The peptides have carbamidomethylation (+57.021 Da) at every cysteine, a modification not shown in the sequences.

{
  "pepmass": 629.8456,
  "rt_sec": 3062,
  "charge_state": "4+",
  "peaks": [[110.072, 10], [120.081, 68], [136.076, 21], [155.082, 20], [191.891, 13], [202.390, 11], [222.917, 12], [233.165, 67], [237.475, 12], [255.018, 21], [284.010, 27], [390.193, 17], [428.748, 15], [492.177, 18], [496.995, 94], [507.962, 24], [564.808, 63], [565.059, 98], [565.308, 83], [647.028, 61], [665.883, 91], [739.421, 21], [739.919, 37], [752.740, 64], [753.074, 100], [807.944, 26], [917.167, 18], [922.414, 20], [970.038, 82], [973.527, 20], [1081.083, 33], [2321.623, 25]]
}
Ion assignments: 665.883 -> y11²⁺ | 739.421 -> y12²⁺ +F | 807.944 -> y13²⁺ +H | 970.038 -> y16²⁺ +PNL | 647.028 -> y16³⁺ | 752.740 -> y19³⁺ +PGY | 564.808 -> y19⁴⁺ | 233.165 -> a2 | 110.072 -> immonium H | 120.081 -> immonium F | 136.076 -> immonium Y | 565.059 -> y19⁴⁺+i | 565.308 -> y19⁴⁺+2i | 739.919 -> y12²⁺+i | 753.074 -> y19³⁺+i
Best match: LFPGYPNLHFPLRPYYVGPIR - fairly confident, 90%
Modified residues: none | Chemical formula: C125H178N30O26 | Theoretical neutral mass: 2515.3529 Da | Precursor mass error: +0.2 ppm | Explained intensity: 69% | Bonds covered: 5 of 20 | Protein's organism: Homo sapiens | Order taken from the database: L1-F2, P3-Y5, P6-L8, P11-R21

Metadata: organism=Homo sapiens. Proteins were subjected to digestion with trypsin. Method used for fragmentation: HCD.